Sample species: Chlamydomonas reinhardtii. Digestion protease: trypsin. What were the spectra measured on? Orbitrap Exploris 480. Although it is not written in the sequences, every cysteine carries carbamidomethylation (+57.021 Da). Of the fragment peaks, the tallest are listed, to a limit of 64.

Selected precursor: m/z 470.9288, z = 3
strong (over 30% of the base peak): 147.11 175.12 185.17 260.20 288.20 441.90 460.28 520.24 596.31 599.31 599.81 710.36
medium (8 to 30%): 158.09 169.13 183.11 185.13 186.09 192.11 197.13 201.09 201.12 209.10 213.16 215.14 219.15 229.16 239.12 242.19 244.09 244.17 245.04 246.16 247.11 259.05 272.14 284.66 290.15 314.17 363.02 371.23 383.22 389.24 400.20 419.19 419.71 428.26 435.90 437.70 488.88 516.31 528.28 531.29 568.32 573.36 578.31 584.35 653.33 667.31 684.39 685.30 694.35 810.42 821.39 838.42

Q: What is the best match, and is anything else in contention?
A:
* DQRPVNQLAELK 0.99

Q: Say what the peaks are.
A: 147.11 is y_1+ | 242.19 is y_2-H2O+ | 244.09 is b_2+ | 260.20 is y_2+ | 290.15 is b_5-NH3++ | 314.17 is int. LAE | 371.23 is y_3-H2O+ | 389.24 is y_3+ | 400.20 is b_3+ | 419.71 is b_7++ | 460.28 is y_4+ | 568.32 is a_5+ | 573.36 is y_5+ | 578.31 is b_5-H2O+ | 584.35 is y_10++ | 596.31 is b_5+ | 684.39 is y_6-NH3+ | 710.36 is b_6+ | 810.42 is a_7+ | 821.39 is b_7-NH3+ | 838.42 is b_7+